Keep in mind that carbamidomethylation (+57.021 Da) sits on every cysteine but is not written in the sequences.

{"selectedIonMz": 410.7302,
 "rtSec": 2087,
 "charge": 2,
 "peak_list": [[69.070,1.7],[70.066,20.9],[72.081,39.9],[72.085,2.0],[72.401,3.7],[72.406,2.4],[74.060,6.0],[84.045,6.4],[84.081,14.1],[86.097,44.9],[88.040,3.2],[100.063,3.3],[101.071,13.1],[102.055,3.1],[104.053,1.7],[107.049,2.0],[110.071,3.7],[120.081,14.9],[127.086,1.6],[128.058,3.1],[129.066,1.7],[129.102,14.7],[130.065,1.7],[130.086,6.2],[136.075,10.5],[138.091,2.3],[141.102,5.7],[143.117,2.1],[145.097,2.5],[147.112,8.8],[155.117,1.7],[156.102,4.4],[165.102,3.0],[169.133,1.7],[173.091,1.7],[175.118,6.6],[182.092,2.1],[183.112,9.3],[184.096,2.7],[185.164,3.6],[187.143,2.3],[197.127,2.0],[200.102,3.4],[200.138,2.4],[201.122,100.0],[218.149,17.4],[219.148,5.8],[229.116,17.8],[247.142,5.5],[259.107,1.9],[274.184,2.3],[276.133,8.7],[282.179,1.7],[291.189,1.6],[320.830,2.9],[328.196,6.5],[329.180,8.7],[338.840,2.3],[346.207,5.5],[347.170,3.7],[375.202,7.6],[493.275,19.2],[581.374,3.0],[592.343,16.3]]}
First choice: DLVFQAK
How sure: 99%
PTMs: none
Elemental formula: C38H61N9O11
Monoisotopic mass: 819.4491 Da
Error: -3.9 ppm
Intensity explained: 73%
Bond coverage: 5 of 6
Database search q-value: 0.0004
Source protein: Ribonuclease Y (rny, A0A0K2GHX4)
Protein positions: 77-83
Taxon: Nitrospira moscoviensis
Neutral mass: 819.446 Da
Order taken from the database: D1-L2
Labelled peaks: 147.112 = y1, 218.149 = y2, 346.207 = y3, 493.275 = y4, 247.142 = y4^2, 592.343 = y5, 229.116 = b2, 129.102 = y1-H2O, 130.086 = y1-NH3, 200.138 = y2-H2O, 328.196 = y3-H2O, 329.180 = y3-NH3, 88.040 = a1, 201.122 = a2, 200.102 = QA internal, 276.133 = FQ internal, 347.170 = FQA internal, 375.202 = VFQ internal, 72.081 = imm(V), 84.045 = imm(Q-NH3), 84.081 = imm(K-NH3), 86.097 = imm(L/I), 101.071 = imm(Q), 120.081 = imm(F)

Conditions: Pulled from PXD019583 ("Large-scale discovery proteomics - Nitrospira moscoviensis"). Material from Nitrospira moscoviensis was analysed. Sample details: run type: fraction series; strain: M-1; genome: NZ_CP011801.1; material: cells; medium: NOB mineral salts medium with nitrite; setting: membrane bioreactor, steady state; extract: soluble protein fraction, high pH reversed-phase fractionated; fraction: high pH fraction 3. The sample was digested using trypsin. Spectra from Q Exactive.